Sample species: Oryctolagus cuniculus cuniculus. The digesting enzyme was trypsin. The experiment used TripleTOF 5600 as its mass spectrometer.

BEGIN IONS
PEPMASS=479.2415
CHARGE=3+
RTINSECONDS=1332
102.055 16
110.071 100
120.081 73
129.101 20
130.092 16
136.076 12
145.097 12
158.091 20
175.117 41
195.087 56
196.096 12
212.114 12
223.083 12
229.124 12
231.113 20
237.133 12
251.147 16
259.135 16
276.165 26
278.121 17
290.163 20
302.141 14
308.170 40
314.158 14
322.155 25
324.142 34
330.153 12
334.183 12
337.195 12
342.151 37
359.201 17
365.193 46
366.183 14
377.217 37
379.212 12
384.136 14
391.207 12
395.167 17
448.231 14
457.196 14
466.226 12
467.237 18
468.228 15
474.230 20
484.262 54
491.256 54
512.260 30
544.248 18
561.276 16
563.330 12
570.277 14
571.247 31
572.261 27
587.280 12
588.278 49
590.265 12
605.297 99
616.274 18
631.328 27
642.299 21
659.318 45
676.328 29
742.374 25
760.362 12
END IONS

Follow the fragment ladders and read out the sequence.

For the precursor at m/z 479.2415 in charge state 3+, the neutral mass is 1434.703 Da.

Beginning at water plus a proton (19.018), read the y ions from the C-terminus:
y1 175.117: +156.099 = R
y2 276.165: +101.048 = T
y3 377.217: +101.052 = T
y4 491.256: +114.039 = N
y5 605.297: +114.041 = N
y6 676.328: +71.031 = A
MH+ - last y ion: 759.38 = a stretch that the mass alone does not identify

b series (read from the N-terminus; start 1.007, a proton):
b? 308.170: +307.163 = a stretch that the mass alone does not identify
b? 365.193: +57.023 = G
b? 512.260: +147.067 = F
b? 659.318: +147.058 = F

Between the cleavages of b 659.318 and y 676.328, by the precursor mass: 101.07 = T

That gives (307.163 Da)GFFTANNTTR; these steps do not settle the rest.

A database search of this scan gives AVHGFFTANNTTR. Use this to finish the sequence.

307.163 Da is AVH, whose residues add up to 307.164.
Its calculated mass is 1434.700 Da, and the precursor gives 1434.703.

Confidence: very strong, 99%
Assigned peaks: 110.071 [H immonium], 120.081 [F immonium], 158.091 [y1-NH3], 175.117 [y1], 195.087 [int HG], 237.133 [int VH], 259.135 [y2-NH3], 276.165 [y2], 290.163 [b3-H2O], 308.170 [b3], 330.153 [y6-NH3++], 337.195 [a4], 359.201 [y3-H2O], 365.193 [b4], 377.217 [y3], 474.230 [y4-NH3], 484.262 [a5], 491.256 [y4], 512.260 [b5], 572.261 [b11-NH3++], 587.280 [y5-H2O], 588.278 [y5-NH3], 605.297 [y5], 631.328 [a6], 659.318 [b6], 676.328 [y6], 742.374 [b7-H2O], 760.362 [y7-NH3]